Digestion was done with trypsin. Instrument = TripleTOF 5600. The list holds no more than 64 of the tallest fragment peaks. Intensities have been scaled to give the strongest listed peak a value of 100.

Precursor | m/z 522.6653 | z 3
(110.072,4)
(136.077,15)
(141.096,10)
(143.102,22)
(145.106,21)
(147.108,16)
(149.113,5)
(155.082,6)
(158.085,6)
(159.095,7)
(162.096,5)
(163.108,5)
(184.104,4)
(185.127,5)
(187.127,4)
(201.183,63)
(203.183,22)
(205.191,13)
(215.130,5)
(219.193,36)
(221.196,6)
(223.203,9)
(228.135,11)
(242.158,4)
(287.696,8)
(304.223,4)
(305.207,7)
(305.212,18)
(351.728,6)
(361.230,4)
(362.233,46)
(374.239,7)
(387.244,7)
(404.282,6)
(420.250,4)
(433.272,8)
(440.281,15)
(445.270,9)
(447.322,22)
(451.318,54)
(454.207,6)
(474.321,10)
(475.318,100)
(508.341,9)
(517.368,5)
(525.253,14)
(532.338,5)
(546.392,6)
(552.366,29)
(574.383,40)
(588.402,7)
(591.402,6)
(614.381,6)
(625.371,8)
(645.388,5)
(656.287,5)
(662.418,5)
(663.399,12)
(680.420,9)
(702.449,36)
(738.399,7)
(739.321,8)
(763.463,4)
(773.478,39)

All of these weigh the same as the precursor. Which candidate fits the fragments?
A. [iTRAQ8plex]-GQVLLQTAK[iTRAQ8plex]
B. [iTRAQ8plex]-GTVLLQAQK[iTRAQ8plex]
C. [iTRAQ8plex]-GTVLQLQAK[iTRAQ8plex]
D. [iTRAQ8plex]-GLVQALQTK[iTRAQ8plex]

The answer is D. Number of matched b and y ions: 3 for A, 3 for B, 3 for C and 8 for D.

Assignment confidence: high, 99%
Assigned peaks:
451.318	y1
552.366	y2
680.420	y3
362.233	b1
475.318	b2
574.383	b3
702.449	b4
773.478	b5
662.418	y3-H2O
663.399	y3-NH3
447.322	a2
546.392	a3
185.127	int. AL
228.135	int. VQ
305.212	tag ion